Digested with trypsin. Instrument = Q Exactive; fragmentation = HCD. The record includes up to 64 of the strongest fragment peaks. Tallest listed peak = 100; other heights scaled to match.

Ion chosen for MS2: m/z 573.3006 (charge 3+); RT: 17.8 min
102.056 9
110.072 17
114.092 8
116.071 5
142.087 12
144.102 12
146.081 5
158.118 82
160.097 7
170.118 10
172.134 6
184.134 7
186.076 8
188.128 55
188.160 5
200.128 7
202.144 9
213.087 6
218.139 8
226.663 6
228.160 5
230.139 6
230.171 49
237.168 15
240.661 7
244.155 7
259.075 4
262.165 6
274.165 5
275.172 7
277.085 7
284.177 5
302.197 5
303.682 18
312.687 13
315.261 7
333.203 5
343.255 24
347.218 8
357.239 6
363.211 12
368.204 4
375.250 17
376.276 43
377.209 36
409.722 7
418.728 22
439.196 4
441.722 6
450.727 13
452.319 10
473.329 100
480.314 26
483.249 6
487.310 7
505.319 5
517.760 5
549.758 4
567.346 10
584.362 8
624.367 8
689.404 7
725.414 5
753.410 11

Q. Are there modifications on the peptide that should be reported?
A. Yes - a TMT 6/10/11-plex tag on the N-terminus, oxidation on M6 and a TMT 6/10/11-plex tag on K11.

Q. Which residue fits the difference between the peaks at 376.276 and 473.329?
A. Measured gap 97.053 versus residue mass 97.053: a match to proline (P).

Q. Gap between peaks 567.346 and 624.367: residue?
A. For a gap of 57.021, the match is glycine (G), with residue mass 57.021.

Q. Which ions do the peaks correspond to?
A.
y1: 376.276
y2: 473.329
y2²⁺: 237.168
y4: 689.404
y6²⁺: 483.249
b1: 343.255
b2: 480.314
b2²⁺: 240.661
b3: 567.346
b3²⁺: 284.177
b4: 624.367
b4²⁺: 312.687
b5: 753.410
b5²⁺: 377.209
b6²⁺: 450.727
y3-H2O: 584.362
b3-H2O²⁺: 275.172
b4-H2O²⁺: 303.682
b5-H2O²⁺: 368.204
b6-H2O²⁺: 441.722
b8-H2O²⁺: 549.758
a1: 315.261
a2: 452.319
a5: 725.414
int(EM(ox)-H2O): 259.075
int(EM(ox)): 277.085
imm(E): 102.056
imm(H): 110.072
intact tag: 230.171

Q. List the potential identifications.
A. (tmt)-LHSGEM(ox)ESEPK(tmt) (0.99)

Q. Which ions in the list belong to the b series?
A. b1, b2, b3, b4, b5 and b6.